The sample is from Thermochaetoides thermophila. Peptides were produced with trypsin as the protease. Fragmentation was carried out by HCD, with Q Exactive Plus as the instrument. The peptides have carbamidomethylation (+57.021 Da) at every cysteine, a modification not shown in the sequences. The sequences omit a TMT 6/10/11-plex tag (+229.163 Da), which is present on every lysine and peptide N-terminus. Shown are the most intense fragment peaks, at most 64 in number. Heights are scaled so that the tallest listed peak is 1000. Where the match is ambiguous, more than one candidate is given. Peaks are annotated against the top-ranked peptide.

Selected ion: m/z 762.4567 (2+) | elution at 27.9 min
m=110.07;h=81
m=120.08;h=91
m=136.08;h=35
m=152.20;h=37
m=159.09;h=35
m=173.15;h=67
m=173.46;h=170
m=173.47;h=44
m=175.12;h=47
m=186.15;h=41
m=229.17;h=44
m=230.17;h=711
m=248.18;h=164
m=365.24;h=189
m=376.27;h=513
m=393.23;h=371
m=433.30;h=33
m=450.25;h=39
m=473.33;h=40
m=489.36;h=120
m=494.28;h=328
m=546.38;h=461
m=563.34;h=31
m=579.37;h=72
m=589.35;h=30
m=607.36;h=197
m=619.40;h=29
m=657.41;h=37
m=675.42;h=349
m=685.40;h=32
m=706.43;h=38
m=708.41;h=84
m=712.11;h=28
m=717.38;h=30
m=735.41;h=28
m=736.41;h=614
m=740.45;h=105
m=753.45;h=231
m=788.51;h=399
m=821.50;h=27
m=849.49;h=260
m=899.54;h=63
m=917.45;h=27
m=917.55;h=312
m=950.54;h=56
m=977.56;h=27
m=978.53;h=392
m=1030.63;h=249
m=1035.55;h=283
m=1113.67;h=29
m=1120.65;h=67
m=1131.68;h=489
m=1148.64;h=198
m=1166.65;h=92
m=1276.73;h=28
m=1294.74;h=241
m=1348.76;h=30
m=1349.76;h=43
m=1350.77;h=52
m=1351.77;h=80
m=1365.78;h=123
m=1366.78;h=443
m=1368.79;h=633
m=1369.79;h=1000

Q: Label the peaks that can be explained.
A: y1 +K = 376.27, y2 +L = 489.36, y3 +G = 546.38, y4 +E = 675.42, y5 +L = 788.51, y6 +E = 917.55, y7 +L = 1030.63, y8 +T = 1131.68, b1 +Y = 393.23, b2 +T = 494.28, b3 +L = 607.36, b4 +E = 736.41, b5 +L = 849.49, b6 +E = 978.53, b7 +G = 1035.55, b8 +L = 1148.64, y4-18 = 657.41, y6-18 = 899.54, y8-18 = 1113.67, b3-18 = 589.35, a1 = 365.24, a3 = 579.37, a4 = 708.41, a5 = 821.50, a6 = 950.54, a8 = 1120.65, parent-18^2 = 753.45, Y immonium = 136.08, whole tag = 230.17

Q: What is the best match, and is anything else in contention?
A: YTLELEGLK (99%)